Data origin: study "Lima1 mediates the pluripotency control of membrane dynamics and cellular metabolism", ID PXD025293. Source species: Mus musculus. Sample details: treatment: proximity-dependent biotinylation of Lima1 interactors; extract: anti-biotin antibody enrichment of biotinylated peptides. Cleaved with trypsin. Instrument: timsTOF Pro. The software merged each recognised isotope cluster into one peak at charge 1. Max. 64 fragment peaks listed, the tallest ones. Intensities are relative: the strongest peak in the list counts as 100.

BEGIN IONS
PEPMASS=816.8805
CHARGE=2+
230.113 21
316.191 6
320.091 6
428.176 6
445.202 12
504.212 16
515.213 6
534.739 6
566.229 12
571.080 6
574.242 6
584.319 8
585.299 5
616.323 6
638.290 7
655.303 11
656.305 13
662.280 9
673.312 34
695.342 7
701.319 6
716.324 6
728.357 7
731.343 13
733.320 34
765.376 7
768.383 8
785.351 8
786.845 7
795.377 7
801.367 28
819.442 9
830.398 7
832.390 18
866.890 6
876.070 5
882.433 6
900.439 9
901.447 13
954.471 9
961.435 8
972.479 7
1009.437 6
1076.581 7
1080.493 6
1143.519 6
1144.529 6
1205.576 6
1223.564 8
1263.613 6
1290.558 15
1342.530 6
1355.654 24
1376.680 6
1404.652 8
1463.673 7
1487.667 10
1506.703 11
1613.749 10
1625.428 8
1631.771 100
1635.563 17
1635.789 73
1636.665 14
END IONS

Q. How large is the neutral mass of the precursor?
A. 1631.746 Da. Working: subtract the proton mass 1.00728 from the m/z, then multiply by 2.

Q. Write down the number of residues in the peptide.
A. Residues: 16.

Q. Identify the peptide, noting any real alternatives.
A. {"ESTGAQVQVAGDM(+15.99)LPN": "secure"}

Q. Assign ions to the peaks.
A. 230.113 [y2], 320.091 [internal-GDM(+15.99)], 428.176 [b5-H2O], 574.242 [b6], 655.303 [b7-H2O], 662.280 [y6], 673.312 [b7], 733.320 [y7], 768.383 [y8-CH4SO], 801.367 [b8], 832.390 [y8], 882.433 [b9-H2O], 900.439 [b9], 1143.519 [b12], 1144.529 [b12 isotope], 1290.558 [b13]

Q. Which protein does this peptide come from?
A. Poly(rC)-binding protein 1 (Pcbp1, P60335), residues 125 to 140 (not unique: other genes encoding it, 2).

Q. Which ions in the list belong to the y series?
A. y2, y6, y7 and y8.

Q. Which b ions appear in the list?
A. b6, b7, b8, b9, b12 and b13.